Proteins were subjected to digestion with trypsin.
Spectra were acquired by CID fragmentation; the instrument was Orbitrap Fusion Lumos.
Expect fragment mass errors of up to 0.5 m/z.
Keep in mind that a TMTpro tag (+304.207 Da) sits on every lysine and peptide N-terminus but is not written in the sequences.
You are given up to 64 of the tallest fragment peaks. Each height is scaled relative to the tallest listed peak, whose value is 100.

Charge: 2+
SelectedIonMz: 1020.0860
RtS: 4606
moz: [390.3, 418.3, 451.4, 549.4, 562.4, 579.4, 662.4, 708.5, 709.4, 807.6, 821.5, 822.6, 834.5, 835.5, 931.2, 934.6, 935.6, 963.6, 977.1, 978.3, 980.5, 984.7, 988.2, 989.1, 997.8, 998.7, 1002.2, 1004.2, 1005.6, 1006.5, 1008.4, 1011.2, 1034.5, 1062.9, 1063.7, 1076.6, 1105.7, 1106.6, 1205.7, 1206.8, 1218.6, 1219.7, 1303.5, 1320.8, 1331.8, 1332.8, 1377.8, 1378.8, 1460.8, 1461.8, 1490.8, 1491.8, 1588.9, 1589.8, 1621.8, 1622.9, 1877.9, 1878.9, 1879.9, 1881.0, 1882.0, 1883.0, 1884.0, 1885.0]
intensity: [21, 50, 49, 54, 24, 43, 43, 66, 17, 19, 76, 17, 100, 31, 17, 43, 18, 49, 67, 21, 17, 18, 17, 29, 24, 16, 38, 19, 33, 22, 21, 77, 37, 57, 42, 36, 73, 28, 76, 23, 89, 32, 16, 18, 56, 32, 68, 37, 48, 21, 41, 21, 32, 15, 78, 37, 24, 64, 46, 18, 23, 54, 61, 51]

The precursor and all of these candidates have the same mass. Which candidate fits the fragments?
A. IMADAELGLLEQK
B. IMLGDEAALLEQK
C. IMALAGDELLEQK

Chosen: B (IMLGDEAALLEQK). The b and y ion matches total 15 for A, 23 for B and 15 for C.

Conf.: confident, 99%
Assigned peaks: 390.3: a1; 418.3: b1; 451.4: y1; 549.4: b2; 562.4: y2-NH3; 579.4: y2; 662.4: b3; 708.5: y3; 709.4: y3 M+1; 821.5: y4; 822.6: y4 M+1; 834.5: b5; 835.5: b5 M+1; 934.6: y5; 935.6: y5 M+1; 963.6: b6; 1005.6: y6; 1006.5: y6 M+1; 1011.2: precursor-H2O++; 1034.5: b7; 1076.6: y7; 1105.7: b8; 1106.6: b8 M+1; 1205.7: y8; 1206.8: y8 M+1; 1218.6: b9; 1219.7: b9 M+1; 1320.8: y9; 1331.8: b10; 1332.8: b10 M+1; 1377.8: y10; 1378.8: y10 M+1; 1460.8: b11; 1461.8: b11 M+1; 1490.8: y11; 1491.8: y11 M+1; 1588.9: b12; 1589.8: b12 M+1; 1621.8: y12; 1622.9: y12 M+1